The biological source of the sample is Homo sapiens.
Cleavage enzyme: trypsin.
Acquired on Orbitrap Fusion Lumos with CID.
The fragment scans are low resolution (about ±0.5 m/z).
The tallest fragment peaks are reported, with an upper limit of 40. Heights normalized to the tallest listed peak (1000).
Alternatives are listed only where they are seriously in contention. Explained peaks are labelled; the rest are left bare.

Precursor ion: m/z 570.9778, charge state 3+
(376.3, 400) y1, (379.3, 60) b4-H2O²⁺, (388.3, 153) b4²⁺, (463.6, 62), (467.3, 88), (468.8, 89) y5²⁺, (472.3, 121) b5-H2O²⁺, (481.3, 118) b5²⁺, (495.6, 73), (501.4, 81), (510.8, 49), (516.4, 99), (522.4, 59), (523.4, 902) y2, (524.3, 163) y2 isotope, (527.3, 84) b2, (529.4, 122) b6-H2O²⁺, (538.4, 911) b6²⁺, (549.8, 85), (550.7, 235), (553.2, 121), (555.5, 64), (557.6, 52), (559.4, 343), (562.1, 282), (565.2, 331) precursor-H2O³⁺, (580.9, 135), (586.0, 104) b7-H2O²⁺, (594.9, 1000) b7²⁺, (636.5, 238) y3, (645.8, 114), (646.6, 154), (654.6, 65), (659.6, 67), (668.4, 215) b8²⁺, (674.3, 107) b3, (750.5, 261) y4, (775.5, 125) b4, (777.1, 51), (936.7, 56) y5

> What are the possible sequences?
- (tmt)-C(cam)HFTWNLFK(tmt) 0.99

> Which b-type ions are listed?
b2, b3, b4, b5, b6, b7 and b8.